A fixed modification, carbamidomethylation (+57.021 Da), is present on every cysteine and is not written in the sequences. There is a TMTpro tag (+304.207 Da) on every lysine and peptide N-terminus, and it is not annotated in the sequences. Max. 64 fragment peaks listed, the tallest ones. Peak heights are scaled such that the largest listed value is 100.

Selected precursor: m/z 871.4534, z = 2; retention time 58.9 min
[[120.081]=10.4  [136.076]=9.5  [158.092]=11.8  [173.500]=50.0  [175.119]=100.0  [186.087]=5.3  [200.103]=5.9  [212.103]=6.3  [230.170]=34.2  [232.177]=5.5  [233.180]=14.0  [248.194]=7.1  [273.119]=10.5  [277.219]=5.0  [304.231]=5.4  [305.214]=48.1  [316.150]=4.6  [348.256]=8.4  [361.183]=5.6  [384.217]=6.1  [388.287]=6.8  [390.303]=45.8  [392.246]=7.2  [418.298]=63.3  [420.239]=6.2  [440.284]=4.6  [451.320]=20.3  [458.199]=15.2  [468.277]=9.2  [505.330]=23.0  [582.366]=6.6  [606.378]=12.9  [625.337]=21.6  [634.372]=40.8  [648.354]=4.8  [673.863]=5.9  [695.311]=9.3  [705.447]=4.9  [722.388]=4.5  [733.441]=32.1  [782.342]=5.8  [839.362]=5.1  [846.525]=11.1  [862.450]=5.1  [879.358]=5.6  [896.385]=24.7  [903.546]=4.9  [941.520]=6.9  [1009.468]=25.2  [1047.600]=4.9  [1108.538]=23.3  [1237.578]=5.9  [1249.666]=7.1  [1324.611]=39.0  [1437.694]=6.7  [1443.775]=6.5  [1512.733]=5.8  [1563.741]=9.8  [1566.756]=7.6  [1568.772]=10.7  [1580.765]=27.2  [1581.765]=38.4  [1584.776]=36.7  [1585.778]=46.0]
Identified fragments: 175.12: y1 +R; 361.18: y3 +AD; 695.31: y6 +GYN; 782.34: y7 +S; 839.36: y8 +G; 896.39: y9 +G; 1009.47: y10 +L; 1108.54: y11 +V; 1237.58: y12 +E; 1324.61: y13 +S; 418.30: b1 +I; 505.33: b2 +S; 634.37: b3 +E; 733.44: b4 +V; 846.53: b5 +L; 903.55: b6 +G; 1047.60: b8 +GS; 158.09: y1-NH3; 273.12: y2-NH3; 458.20: y4-NH3; 879.36: y9-NH3; 1249.67: b10-H2O; 390.30: a1; 606.38: a3; 705.45: a4; 862.45: prec-H2O²⁺; 186.09: internal-NA; 316.15: internal-SEV; 136.08: imm. Y; 305.21: cleaved tag
Candidates, best first:
  ISEVLGGSGYNADR [high, 99%]
Elemental formula: C68[13C]7H121N19[15N]2O26
Error: -2.6 ppm
Matched intensity: 57%
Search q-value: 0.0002

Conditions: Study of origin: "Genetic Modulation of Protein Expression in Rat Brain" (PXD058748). Species of origin: Rattus norvegicus. Experimental condition: material: whole brain. Cleaved with trypsin. Fragmentation was carried out by HCD, with Orbitrap Fusion as the instrument.